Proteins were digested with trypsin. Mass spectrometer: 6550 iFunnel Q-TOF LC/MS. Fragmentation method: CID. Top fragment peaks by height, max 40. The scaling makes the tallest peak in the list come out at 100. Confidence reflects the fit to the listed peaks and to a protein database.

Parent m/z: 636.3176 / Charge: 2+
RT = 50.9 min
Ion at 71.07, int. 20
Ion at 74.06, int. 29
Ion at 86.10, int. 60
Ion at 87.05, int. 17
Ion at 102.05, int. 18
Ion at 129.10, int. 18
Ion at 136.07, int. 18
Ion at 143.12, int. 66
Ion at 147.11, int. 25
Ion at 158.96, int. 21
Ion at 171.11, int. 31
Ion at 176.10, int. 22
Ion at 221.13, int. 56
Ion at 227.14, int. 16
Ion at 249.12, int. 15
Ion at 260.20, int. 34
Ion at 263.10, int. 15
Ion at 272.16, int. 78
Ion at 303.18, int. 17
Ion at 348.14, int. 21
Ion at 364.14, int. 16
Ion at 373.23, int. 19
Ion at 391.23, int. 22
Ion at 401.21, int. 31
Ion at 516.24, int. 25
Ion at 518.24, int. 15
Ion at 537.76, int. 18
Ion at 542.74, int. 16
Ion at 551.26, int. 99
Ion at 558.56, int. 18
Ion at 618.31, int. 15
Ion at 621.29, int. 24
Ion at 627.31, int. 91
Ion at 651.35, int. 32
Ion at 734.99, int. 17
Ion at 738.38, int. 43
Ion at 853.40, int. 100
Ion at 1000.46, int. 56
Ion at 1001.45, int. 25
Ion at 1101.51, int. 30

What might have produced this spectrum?
GLTFDSGGYNIK
Confidence in the match: 99%

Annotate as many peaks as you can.
T immonium (74.06), L/I immonium (86.10), y1-18 (129.10), Y immonium (136.07), a2 (143.12), y1 (147.11), b2 (171.11), y2 (260.20), internal FD (263.10), b3 (272.16), b4-18 (401.21), b5-18 (516.24), y10-17^2+ (542.74), y10^2+ (551.26), b6 (621.29), p-18^2+ (627.31), y6 (651.35), y7 (738.38), y8 (853.40), y9 (1000.46), y10 (1101.51)

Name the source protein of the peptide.
Leucine aminopeptidase 3 (L484_002874, W9RX96, Morus notabilis), residues 349 to 360.